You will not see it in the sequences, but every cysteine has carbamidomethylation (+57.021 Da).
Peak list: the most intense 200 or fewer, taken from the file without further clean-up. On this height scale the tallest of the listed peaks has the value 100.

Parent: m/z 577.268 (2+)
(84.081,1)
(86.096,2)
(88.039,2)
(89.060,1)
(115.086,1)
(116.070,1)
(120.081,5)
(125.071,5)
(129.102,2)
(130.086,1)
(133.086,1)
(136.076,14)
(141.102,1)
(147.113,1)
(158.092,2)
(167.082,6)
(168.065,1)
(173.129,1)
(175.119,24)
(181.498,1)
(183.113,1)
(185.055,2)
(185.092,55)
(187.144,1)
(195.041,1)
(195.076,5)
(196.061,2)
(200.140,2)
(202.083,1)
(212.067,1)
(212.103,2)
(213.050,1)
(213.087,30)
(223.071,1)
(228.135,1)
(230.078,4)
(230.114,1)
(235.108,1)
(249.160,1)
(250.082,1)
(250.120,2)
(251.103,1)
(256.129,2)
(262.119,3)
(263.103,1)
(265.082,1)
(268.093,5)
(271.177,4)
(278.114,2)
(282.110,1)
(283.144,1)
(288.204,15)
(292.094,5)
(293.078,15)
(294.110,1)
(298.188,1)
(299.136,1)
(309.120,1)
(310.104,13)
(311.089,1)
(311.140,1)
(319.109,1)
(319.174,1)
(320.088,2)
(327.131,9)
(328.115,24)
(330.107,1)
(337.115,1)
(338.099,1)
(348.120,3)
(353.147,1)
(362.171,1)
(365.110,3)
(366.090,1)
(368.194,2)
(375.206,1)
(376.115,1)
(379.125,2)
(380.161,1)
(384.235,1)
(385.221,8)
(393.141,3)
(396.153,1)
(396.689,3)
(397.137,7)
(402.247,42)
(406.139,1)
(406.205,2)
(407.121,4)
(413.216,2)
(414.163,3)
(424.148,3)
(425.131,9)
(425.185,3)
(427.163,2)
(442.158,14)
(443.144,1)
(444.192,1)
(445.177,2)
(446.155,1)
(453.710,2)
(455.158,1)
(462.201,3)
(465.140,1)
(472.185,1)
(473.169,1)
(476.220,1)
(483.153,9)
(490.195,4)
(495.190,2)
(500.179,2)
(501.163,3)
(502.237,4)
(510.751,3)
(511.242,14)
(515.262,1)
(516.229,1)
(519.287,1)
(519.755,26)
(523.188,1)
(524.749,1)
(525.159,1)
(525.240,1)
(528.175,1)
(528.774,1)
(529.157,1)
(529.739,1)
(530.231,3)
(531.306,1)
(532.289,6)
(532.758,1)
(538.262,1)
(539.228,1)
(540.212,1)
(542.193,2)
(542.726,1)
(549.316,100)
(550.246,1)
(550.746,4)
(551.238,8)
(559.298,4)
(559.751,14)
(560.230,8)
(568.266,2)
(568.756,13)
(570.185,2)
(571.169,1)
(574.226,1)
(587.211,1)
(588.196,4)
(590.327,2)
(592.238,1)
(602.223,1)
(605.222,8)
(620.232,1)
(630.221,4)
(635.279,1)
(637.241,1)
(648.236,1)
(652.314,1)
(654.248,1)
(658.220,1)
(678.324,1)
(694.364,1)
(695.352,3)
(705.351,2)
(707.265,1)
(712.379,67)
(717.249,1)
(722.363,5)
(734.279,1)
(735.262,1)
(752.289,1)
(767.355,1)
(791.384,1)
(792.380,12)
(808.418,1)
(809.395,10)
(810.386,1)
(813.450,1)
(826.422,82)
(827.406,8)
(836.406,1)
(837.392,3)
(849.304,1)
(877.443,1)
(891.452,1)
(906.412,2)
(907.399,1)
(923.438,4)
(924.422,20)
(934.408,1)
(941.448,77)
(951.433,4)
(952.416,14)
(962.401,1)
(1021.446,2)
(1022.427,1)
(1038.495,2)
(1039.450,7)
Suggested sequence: DPDNYFNIR (0.99)
Mods: none | Chemical formula: C51H72N14O17 | Calculated monoisotopic mass: 1152.5200 Da | Backbone bonds with an ion: 8 of 8 | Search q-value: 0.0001 | Order not fixed by the main ion series: none
Assignments:
| m/z | ion |
|---|---|
| 549.32 | y4 |
| 826.42 | y6 |
| 941.45 | y7 |
| 712.38 | y5 |
| 185.09 | a2 |
| 402.25 | y3 |
| 213.09 | b2 |
| 519.76 | y8^2+ |
| 328.12 | b3 |
| 175.12 | y1 |
| 924.42 | y7-NH3 |
| 288.20 | y2 |
| 511.24 | y8-NH3^2+ |
| 442.16 | b4 |
| 136.08 | Y immonium |
| 310.10 | b3-H2O |
| 568.76 | parent-NH3^2+ |
| 809.40 | y6-NH3 |
| 425.13 | b4-NH3 |
| 327.13 | int(PDN) |
| 605.22 | b5 |
| 385.22 | y3-NH3 |
| 532.29 | y4-NH3 |
| 195.08 | b2-H2O |
| 120.08 | F immonium |
| 230.08 | int(DN) |
| 490.20 | int(PDNY) |
| 271.18 | y2-NH3 |
| 588.20 | b5-NH3 |
| 923.44 | y7-H2O |
| 414.16 | a4 |
| 424.15 | b4-H2O |
| 393.14 | int(DNY) |
| 510.75 | y8-H2O^2+ |
| 695.35 | y5-NH3 |
| 262.12 | int(FN) |
| 425.19 | int(NYF) |
| 200.14 | int(NI-CO) |
| 250.12 | int(NY-CO) |
| 86.10 | L/I immonium |
| 568.27 | parent-H2O^2+ |
| 88.04 | a1 |
| 1038.50 | y8 |
| 158.09 | y1-NH3 |
| 278.11 | int(NY) |
| 752.29 | b6 |
| 539.23 | int(NYFN) |
| 228.14 | int(NI) |
| 283.14 | int(YF-CO) |
| 587.21 | b5-H2O |
| 202.08 | int(DN-CO) |
| 375.21 | int(FNI) |
| 531.31 | y4-H2O |
| 849.30 | b7-NH3 |
| 540.21 | int(DNYF) |
| 384.24 | y3-H2O |
| 311.14 | int(YF) |
| 735.26 | b6-NH3 |
| 734.28 | b6-H2O |

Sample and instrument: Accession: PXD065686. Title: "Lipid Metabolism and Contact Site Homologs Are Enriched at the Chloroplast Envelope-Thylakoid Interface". Organism: Lathyrus oleraceus. Conditions of this sample: material: chloroplast membrane fraction; extract: sucrose gradient membrane fraction, in-gel tryptic digest. Protein digestion was performed with trypsin. Which instrument? Orbitrap Eclipse.